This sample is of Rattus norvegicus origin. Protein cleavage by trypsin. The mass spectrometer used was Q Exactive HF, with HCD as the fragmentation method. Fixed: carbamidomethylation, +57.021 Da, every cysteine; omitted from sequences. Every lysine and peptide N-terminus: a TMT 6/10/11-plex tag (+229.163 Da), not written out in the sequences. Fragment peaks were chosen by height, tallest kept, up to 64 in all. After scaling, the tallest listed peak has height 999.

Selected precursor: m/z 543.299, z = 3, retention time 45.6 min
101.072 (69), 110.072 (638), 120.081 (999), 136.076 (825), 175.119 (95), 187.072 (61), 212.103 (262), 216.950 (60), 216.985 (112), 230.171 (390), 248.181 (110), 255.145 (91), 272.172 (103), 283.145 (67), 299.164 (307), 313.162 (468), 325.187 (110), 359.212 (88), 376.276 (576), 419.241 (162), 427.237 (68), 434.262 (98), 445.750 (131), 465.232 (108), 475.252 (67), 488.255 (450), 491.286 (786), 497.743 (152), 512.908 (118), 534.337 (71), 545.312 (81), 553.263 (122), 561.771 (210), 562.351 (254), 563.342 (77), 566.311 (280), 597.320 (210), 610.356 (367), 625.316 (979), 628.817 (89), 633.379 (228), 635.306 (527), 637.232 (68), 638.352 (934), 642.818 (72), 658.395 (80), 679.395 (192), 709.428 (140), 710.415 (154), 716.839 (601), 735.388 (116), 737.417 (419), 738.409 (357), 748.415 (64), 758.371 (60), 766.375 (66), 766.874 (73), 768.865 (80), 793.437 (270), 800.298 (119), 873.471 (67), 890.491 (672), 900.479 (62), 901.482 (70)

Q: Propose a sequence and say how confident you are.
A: EEHLPNLFFPR, 99%

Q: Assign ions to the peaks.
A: 120.081 is immonium F | 625.316 is b3 | 890.491 is y7 | 110.072 is immonium H | 313.162 is b3++ | 488.255 is b2 | 230.171 is whole tag | 566.311 is y4 | 793.437 is y6 | 597.320 is a3 | 679.395 is y5 | 419.241 is y3 | 445.750 is y7++ | 325.187 is internal LPN | 272.172 is y2 | 175.119 is y1 | 255.145 is y2-NH3 | 359.212 is b1 | 475.252 is b6++ | 873.471 is y7-NH3

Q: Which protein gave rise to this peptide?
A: Olfactomedin-like protein 1 (Olfml1, Q66H86), residues 353 to 363.